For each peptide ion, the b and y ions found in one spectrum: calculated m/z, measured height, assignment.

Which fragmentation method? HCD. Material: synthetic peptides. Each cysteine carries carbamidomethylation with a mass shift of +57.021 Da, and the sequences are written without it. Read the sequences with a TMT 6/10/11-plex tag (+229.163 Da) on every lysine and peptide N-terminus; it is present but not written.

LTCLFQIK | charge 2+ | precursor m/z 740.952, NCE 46
1138.6492 [3] (y7)
1037.6016 [4] (y6)
992.5436 [16] (b6)
877.5709 [3] (y5)
864.4851 [26] (b5)
764.4868 [16] (y4)
717.4167 [48] (b4)
617.4184 [15] (y3)
604.3326 [87] (b3)
489.3598 [32] (y2)
444.3019 [48] (b2)
376.2757 [67] (y1)
343.2543 [100] (b1)

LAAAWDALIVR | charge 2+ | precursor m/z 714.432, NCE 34
1154.6771 [13] (b9)
1085.6102 [47] (y10)
1041.5930 [25] (b8)
1014.5731 [22] (y9)
943.5359 [17] (y8)
928.5090 [34] (b7)
872.4988 [12] (y7)
857.4719 [74] (b6)
742.4449 [4] (b5)
686.4196 [11] (y6)
571.3926 [100] (y5)
556.3656 [35] (b4)
485.3285 [32] (b3)
414.2914 [37] (b2)
343.2543 [60] (b1)
274.1874 [5] (y2)
175.1190 [60] (y1)

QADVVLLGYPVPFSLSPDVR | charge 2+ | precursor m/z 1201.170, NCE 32
1758.9789 [4] (y16)
1659.9105 [9] (y15)
1546.8264 [6] (y14)
1433.7423 [26] (y13)
1384.8037 [7] (b11)
1376.7208 [8] (y12)
1213.6576 [40] (y11)
1188.6826 [29] (b9)
1025.6193 [32] (b8)
1017.5364 [26] (y9)
968.5978 [50] (b7)
855.5137 [69] (b6)
773.4152 [5] (y7)
742.4297 [72] (b5)
686.3832 [3] (y6)
643.3613 [55] (b4)
573.2991 [10] (y5)
544.2928 [90] (b3)
486.2671 [13] (y4)
429.2659 [15] (b2)
358.2288 [34] (b1)
274.1874 [100] (y2)
175.1190 [17] (y1)